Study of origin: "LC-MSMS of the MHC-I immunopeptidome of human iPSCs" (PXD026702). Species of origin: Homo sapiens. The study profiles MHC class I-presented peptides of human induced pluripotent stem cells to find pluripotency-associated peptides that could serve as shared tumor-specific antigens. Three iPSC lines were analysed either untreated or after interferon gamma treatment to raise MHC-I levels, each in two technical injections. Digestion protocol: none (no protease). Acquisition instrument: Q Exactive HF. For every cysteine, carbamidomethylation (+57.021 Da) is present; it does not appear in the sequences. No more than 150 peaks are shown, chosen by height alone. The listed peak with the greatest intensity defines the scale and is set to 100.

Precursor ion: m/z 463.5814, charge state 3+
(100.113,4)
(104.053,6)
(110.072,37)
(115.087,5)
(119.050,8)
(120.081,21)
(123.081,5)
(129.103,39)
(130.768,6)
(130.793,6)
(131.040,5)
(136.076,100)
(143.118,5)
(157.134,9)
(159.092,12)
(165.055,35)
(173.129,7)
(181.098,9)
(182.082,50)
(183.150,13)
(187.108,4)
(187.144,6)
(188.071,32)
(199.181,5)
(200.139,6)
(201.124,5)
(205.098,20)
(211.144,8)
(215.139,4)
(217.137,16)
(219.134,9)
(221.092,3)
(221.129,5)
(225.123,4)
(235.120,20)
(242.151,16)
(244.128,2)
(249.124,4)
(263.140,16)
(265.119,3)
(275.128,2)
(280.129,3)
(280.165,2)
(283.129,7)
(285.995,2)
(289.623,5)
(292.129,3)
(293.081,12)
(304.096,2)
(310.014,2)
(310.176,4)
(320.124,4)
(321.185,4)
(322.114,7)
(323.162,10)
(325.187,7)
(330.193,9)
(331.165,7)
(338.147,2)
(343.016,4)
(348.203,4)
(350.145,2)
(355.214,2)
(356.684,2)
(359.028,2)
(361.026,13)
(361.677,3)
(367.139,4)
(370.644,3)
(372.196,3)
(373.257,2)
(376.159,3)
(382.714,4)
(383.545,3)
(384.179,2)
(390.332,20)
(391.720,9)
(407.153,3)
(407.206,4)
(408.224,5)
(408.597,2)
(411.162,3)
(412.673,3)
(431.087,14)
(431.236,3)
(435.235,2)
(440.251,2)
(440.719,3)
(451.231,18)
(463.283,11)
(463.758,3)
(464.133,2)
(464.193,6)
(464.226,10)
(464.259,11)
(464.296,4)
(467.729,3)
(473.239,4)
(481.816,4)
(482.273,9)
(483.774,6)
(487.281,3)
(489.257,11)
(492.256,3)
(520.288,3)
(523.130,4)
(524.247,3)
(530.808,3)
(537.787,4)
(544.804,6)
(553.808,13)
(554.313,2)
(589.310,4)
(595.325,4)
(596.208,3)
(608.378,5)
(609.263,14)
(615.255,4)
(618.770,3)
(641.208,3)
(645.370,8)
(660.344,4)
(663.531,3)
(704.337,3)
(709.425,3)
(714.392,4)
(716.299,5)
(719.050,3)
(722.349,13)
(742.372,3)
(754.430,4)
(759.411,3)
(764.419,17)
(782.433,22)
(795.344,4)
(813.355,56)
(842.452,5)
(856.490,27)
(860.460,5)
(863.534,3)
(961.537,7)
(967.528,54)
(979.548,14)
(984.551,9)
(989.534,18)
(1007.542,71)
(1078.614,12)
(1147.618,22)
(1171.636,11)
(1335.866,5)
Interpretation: HPLPTVHPQVTY [0.99]
Modified residues: none
Formula: C65H97N17O17
Calculated mass: 1387.7248 Da
Precursor mass error: -1.8 ppm
Share of listed intensity explained: 31%
Bonds covered: 8 of 11
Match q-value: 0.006
Precursor neutral mass: 1387.722 Da
Order taken from the database: H1-P2, P4-V6
Peak identities: 110.07 = immonium H, 136.08 = immonium Y, 182.08 = y1, 235.12 = b2, 265.12 = y2-H2O, 283.13 = y2, 325.19 = internal-PQV, 330.19 = b3-H2O, 348.20 = b3, 382.71 = b7-H2O^2+, 391.72 = b7^2+, 431.24 = b8-H2O^2+, 435.24 = internal-PTVH, 440.25 = b8^2+, 544.80 = b10-H2O^2+, 553.81 = b10^2+, 554.31 = b10^2+ isotope, 595.33 = b11-H2O^2+, 645.37 = b6, 660.34 = internal-PTVHPQ, 764.42 = b7-H2O, 782.43 = b7, 979.55 = a9, 989.53 = b9-H2O, 1007.54 = b9
Likely interfering peptide: LPTHASDW (2+, m/z 463.72): 205.10 = y1, 211.14 = b2, 320.12 = y2, 407.15 = y3, 520.29 = b5, 615.26 = y5, 716.30 = y6, 722.35 = b7, 813.36 = y7